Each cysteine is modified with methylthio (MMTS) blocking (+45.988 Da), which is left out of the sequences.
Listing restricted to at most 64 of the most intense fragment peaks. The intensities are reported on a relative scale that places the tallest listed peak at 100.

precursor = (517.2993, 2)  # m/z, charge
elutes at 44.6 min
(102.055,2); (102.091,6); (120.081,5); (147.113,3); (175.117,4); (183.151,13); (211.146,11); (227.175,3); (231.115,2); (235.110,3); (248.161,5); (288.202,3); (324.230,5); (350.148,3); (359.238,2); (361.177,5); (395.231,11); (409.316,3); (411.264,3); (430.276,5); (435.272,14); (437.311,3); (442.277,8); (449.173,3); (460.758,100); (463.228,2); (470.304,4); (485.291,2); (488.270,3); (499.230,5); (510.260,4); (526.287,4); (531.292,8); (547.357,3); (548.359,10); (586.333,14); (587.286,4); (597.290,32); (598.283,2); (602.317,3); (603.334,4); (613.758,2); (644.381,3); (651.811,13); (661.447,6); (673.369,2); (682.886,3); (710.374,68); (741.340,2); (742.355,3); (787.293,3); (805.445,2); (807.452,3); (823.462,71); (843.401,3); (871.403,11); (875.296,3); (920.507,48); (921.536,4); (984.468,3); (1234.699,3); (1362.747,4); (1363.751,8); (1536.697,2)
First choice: IPLLSDFTK, probability 99%
Modifications: none; Elemental formula: C49H80N10O14; Monoisotopic mass: 1032.5855 Da; Bonds covered: 8 of 8; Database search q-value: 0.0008; Stretches of unproven order: none
Fragment matches:
147.113  y1
248.161  y2
395.231  y3
510.260  y4
597.290  y5
710.374  y6
823.462  y7
920.507  y8
460.758  y8++
211.146  b2
324.230  b3
437.311  b4
805.445  y7-H2O
183.151  a2
409.316  a4
227.175  internal LL
411.264  internal PLLS
463.228  internal LSDF
526.287  internal PLLSD
120.081  imm F
598.283  y5 isotope

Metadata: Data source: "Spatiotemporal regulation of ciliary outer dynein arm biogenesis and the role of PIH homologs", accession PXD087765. Species sampled: Trypanosoma brucei. The study examines how PIH proteins, acting as cytoplasmic assembly factors, contribute to outer dynein arm assembly in Trypanosoma brucei. Proximity labelling (BioID) of four PIH proteins was performed, and cytosolic outer dynein arm complexes were pulled down via YFP-tagged intermediate chain IC1 from wild-type and PIH1D1 RNAi-depleted cells (72 h induction) to identify interactors. Conditions of this sample: genotype: PIH1D1 RNAi knockdown. Proteolytic enzyme: trypsin. The measurements were made on TripleTOF 5600.